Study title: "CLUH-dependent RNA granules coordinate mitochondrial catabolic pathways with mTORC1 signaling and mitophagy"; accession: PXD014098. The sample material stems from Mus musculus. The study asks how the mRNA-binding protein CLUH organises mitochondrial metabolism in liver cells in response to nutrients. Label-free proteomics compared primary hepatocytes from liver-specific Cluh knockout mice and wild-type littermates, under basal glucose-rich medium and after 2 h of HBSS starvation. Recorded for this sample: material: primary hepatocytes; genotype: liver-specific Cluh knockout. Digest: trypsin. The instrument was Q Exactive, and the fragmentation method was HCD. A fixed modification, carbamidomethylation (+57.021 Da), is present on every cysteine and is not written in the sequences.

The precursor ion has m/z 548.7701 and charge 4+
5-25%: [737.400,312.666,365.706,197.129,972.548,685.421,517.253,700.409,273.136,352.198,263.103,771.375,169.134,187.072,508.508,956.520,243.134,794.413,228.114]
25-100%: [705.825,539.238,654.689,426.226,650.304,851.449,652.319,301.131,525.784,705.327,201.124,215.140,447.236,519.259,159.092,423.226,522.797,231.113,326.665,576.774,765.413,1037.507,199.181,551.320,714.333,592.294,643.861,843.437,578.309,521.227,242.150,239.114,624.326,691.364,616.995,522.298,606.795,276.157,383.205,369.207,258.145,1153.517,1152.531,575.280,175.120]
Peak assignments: {"276.157": "y2", "423.226": "y3", "551.320": "y4", "737.400": "y5", "369.207": "y5++", "794.413": "y6", "851.449": "y7", "426.226": "y7++", "1037.507": "y9", "519.259": "y9++", "1152.531": "y10", "576.774": "y10++", "650.304": "y11++", "714.333": "y12++", "301.131": "b2", "539.238": "b4", "652.319": "b5", "326.665": "b5++", "765.413": "b6", "383.205": "b6++", "447.236": "b7++", "606.795": "b10++", "258.145": "y2-H2O", "705.327": "y12-H2O++", "705.825": "y12-NH3++", "521.227": "b4-H2O", "273.136": "a2", "624.326": "a5", "187.072": "internal-GE", "239.114": "internal-HT", "242.150": "internal-LQ", "263.103": "internal-FD", "352.198": "internal-THL", "159.092": "Imm-W"}
Top hit: YHTHLLQFDGEGGWKFEK (secure, 99%)
Modified residues: none
Formula: C103H142N26O28
Mass error: +1.2 ppm
Intensity explained: 62%
Backbone bonds with an ion: 14 of 17
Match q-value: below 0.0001
Protein's organism: Mus musculus
Observed mass: 2191.051 Da